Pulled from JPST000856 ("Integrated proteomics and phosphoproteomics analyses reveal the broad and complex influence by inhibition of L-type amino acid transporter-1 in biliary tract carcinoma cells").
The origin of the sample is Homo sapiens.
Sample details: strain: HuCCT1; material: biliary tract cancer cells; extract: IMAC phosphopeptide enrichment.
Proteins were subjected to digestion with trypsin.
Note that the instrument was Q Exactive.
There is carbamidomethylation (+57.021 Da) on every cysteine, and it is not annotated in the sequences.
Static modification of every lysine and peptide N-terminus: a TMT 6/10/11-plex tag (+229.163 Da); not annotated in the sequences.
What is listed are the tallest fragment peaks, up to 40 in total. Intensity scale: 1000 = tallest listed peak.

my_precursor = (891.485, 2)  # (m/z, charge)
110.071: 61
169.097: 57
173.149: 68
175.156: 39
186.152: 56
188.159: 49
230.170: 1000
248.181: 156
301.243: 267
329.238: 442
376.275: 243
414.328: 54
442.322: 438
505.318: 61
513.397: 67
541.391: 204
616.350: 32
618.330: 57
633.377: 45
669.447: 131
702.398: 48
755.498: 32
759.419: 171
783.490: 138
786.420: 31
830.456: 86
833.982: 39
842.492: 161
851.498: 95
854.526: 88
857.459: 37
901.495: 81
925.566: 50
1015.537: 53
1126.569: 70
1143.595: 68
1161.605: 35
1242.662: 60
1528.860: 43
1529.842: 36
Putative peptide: VLVQNAAGS[+79.9663]QEK
Probability: 0.99
Runners-up: none in contention
Molecular formula: C68[13C]8H131N18[15N]2O26P
Share of listed intensity explained: 81%
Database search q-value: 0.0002
Source protein: Talin-1 (TLN1, Q9Y490)
Stretches of unproven order: G8-S9
Matched peaks:
110.071: 61 <?>
169.097: 57 <?>
173.149: 68 <?>
175.156: 39 <?>
186.152: 56 <?>
188.159: 49 <?>
230.170: 1000 <cleaved tag>
248.181: 156 <?>
301.243: 267 <a1>
329.238: 442 <b1>
376.275: 243 <y1>
414.328: 54 <a2>
442.322: 438 <b2>
505.318: 61 <y2>
513.397: 67 <a3>
541.391: 204 <b3>
616.350: 32 <y3-NH3>
618.330: 57 <?>
633.377: 45 <y3>
669.447: 131 <b4>
702.398: 48 <y4-H3PO4>
755.498: 32 <a5>
759.419: 171 <y5-H3PO4>
783.490: 138 <b5>
786.420: 31 <?>
830.456: 86 <y6-H3PO4>
833.982: 39 <?>
842.492: 161 <parent-H3PO4++>
851.498: 95 <?>
854.526: 88 <b6>
857.459: 37 <?>
901.495: 81 <y7-H3PO4>
925.566: 50 <b7>
1015.537: 53 <y8-H3PO4>
1126.569: 70 <?>
1143.595: 68 <y9-H3PO4>
1161.605: 35 <?>
1242.662: 60 <y10-H3PO4>
1528.860: 43 <?>
1529.842: 36 <?>